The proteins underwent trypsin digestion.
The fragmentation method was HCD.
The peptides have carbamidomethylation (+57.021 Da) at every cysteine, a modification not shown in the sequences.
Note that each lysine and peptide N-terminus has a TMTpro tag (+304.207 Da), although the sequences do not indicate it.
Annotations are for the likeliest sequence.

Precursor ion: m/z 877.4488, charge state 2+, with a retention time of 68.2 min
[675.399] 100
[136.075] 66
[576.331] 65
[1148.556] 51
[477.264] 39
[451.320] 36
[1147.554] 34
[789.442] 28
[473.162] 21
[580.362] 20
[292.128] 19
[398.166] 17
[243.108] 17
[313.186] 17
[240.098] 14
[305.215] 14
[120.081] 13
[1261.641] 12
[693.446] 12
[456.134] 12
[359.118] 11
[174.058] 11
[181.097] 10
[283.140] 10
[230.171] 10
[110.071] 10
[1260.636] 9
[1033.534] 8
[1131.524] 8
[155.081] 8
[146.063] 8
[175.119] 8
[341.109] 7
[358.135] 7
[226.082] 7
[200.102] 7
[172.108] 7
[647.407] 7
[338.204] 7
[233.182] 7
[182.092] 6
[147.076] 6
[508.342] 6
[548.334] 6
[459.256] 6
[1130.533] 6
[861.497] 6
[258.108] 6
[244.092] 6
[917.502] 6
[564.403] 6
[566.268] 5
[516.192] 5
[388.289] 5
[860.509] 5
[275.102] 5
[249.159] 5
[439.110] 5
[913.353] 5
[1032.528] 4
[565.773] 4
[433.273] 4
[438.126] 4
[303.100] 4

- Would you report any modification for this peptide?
  Nope.

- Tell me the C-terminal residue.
  It is leucine or isoleucine (L/I).

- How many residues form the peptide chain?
  Residues: 13.

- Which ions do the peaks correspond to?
  136.08 Imm-Y | 172.11 int QA-CO | 200.10 int QA | 243.11 int NQ | 244.09 int QD | 292.13 int YQ | 305.22 whole tag | 313.19 y3-H2O | 358.14 int NQD | 359.12 int QDD | 459.26 b2-H2O | 473.16 int NQDD | 477.26 b2 | 548.33 a3 | 576.33 b3 | 647.41 a4 | 675.40 b4 | 789.44 b5 | 917.50 b6 | 1032.53 b7 | 1130.53 b8-NH3 | 1147.55 b8 | 1260.64 b9 | 1261.64 b9 isotope

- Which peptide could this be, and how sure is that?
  {"GDVVNQDDLYQAL": "almost certain, 99%"}

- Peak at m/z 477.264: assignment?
  The annotation at m/z 477.264 is b2, which stands for the first 2 residues (GD), charge 1+.

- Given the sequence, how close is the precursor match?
  Against the calculated m/z of 877.4500, the error is -1.4 ppm.

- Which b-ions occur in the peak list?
  b2, b3, b4, b5, b6, b7, b8 and b9.